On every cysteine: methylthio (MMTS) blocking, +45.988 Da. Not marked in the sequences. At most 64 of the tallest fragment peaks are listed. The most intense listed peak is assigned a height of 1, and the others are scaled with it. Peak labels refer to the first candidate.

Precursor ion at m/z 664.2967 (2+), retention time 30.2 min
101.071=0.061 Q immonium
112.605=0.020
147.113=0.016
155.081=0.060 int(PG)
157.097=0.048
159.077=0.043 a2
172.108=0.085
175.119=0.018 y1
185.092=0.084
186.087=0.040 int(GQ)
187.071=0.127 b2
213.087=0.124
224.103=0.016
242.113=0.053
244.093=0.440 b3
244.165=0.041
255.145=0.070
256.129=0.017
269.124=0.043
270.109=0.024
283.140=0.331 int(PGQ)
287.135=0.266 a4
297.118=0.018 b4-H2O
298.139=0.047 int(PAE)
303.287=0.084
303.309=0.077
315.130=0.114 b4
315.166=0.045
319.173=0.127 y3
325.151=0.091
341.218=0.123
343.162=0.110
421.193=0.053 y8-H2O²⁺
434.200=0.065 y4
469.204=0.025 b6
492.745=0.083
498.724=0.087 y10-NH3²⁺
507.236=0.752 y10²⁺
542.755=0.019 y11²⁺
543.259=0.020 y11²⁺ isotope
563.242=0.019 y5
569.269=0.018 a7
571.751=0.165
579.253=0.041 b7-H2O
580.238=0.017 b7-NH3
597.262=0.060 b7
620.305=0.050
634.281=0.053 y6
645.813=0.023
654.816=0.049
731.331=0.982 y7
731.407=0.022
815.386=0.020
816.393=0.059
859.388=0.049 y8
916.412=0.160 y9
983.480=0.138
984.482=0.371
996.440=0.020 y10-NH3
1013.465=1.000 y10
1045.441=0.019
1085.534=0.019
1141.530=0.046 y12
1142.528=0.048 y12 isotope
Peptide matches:
* GEGAPGQPAEDSGR (prob. 99%)
Modified residues: none; Calculated mass: 1326.5800 Da; Share of listed intensity explained: 70%; Bonds covered: 11 of 13; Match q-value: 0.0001; Taxon: Mus musculus
Probable second peptide in the scan: SPGTPAGEGSGSPPK/2 at m/z 663.32, with y1 147.113, b2 185.092, b3 242.113, y2 244.165, y3 341.218, b4 343.162, y9 815.386, y11 983.480

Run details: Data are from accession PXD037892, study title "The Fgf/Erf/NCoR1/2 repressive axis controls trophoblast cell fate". Sample organism: Mus musculus. The sample: strain: TSGFP trophoblast stem cell line; material: trophoblast stem cells; genotype: Tbl1x-3xFlag overexpression; treatment: PD0325901; dose: 3 µM; extract: anti-FLAG co-immunoprecipitation of nuclear extract, on-bead digest; method: Q Exactive HF. The sample was digested using trypsin. Dissociation method: HCD.